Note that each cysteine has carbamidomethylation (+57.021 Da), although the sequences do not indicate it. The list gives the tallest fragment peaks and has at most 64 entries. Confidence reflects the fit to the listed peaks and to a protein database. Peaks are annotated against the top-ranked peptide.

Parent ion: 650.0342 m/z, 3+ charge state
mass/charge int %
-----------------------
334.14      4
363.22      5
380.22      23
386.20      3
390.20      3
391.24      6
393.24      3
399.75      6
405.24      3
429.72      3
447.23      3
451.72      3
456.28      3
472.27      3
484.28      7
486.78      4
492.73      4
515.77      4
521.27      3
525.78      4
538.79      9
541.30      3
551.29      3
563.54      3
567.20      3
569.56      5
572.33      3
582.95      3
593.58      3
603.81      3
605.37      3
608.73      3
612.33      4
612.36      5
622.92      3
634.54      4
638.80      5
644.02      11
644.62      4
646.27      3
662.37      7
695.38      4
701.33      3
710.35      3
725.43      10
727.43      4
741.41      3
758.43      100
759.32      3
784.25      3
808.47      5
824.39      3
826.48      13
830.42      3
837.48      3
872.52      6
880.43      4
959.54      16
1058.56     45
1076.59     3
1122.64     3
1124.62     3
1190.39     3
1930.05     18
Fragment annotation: [(662.37, "y6"), (380.22, "y7++ +P"), (872.52, "y8 +L"), (959.54, "y9 +S"), (612.33, "y11++ +TY"), (612.36, "b5"), (725.43, "b6 +I"), (363.22, "b6++"), (826.48, "b7 +T"), (1076.59, "b9 +YS"), (538.79, "b9++"), (741.41, "y7-H2O"), (603.81, "y11-NH3++"), (808.47, "b7-H2O"), (405.24, "b7-NH3++"), (1058.56, "b9-H2O"), (644.02, "p-H2O+++"), (484.28, "internal-PSSLV")]
Top candidate: LREVNITYSLPSSLVQ[+0.9840]K (fairly high, 85%)
Formula: C87H146N22O28
Theoretical neutral mass: 1947.0677 Da
Precursor mass error: +6.7 ppm
Intensity explained: 40%
Bonds covered: 7 of 16
Measured neutral mass: 1947.081 Da

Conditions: The sample material stems from Flavobacterium johnsoniae. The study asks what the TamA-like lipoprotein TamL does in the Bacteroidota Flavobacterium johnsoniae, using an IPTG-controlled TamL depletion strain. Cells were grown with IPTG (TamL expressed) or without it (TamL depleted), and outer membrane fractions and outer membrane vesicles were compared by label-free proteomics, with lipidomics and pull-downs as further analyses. Digested with trypsin. Analysis was carried out on timsTOF Pro.